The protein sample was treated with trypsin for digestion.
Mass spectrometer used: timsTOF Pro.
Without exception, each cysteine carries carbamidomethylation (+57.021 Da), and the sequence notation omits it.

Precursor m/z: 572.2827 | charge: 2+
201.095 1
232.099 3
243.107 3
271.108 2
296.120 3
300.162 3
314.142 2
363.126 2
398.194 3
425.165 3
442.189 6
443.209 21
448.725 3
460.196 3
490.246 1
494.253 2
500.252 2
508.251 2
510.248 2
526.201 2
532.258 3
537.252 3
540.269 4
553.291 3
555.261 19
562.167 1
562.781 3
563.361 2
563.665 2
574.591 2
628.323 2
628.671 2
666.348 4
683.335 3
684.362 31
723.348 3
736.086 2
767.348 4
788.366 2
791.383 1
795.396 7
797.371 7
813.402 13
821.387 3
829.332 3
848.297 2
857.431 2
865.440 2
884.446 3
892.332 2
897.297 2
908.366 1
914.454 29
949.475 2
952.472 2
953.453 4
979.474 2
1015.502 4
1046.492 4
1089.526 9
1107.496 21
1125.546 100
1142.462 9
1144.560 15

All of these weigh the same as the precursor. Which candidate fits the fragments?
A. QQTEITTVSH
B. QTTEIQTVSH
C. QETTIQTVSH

Answer: B
Matched b and y ion counts: 3 for A, 7 for B and 5 for C.

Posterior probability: 99%
Identified fragments:
- y6, 684.362
- y8, 914.454
- y7, 813.402
- y7-H2O, 795.396
- b4-H2O, 442.189
- y9, 1015.502
- y6-H2O, 666.348
- y7-H2O(2+), 398.194
- y2, 243.107
- b4, 460.196
- b6-H2O, 683.335
- y8-H2O(2+), 448.725
- y9(2+), 508.251